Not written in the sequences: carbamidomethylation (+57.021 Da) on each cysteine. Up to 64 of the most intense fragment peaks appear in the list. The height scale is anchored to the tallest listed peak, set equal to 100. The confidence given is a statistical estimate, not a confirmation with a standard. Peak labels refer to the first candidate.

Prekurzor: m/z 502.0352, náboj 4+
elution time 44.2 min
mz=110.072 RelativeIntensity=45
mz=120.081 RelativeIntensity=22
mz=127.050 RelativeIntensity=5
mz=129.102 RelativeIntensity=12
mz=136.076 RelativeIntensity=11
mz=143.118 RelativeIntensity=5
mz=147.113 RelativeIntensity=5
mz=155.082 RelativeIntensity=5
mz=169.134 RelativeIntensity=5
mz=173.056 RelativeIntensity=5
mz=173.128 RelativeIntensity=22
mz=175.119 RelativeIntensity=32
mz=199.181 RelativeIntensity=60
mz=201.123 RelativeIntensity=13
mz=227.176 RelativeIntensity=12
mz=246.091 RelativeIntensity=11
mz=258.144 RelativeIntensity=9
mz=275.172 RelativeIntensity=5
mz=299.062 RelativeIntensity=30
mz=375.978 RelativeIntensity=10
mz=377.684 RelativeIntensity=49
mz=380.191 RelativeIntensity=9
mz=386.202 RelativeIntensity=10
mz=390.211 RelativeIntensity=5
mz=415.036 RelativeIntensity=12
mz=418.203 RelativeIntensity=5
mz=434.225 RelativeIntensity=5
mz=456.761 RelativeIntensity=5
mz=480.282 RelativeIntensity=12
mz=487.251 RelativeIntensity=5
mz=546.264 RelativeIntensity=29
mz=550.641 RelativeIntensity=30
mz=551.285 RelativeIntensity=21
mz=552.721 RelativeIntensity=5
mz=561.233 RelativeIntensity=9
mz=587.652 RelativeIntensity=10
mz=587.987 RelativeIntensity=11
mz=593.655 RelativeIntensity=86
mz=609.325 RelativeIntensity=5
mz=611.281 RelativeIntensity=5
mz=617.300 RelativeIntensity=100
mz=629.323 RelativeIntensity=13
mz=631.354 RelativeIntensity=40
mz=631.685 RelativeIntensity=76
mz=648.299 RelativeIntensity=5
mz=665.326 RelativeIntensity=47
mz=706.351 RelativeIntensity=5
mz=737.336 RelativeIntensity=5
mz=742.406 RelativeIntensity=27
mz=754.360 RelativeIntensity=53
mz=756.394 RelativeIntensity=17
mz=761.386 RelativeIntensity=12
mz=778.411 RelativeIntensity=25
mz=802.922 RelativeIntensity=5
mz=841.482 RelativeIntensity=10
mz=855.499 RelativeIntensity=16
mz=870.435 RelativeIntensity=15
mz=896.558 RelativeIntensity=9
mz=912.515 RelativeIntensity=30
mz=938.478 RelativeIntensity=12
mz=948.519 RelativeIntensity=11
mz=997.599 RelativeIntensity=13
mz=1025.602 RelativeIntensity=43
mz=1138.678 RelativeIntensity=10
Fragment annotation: 175.119 (y1); 418.203 (y3); 546.264 (y4); 617.300 (y5); 754.360 (y6); 377.684 (y6(2+)); 434.225 (y7(2+)); 938.478 (y8); 550.641 (y14(3+)); 593.655 (y15(3+)); 631.354 (y16(3+)); 227.176 (b2); 855.499 (b7); 1138.678 (b10); 737.336 (y6-17); 199.181 (a2); 110.072 (H immonium); 631.685 (y16(3+) M+1)
Matches:
- LLELRTEIVALHAQQDR (confident, 99%)
Modifications: none | Chemical formula: C87H149N27O27 | Calculated monoisotopic mass: 2004.1116 Da | Share of listed intensity explained: 53% | Protein match: Mitochondrial calcium uniporter regulator 1 (MCUR1, Q96AQ8) | Protein positions: 293-309 | Species: Homo sapiens

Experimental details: Species sampled: Homo sapiens. The digest was prepared with trypsin. Fragmentation technique: HCD.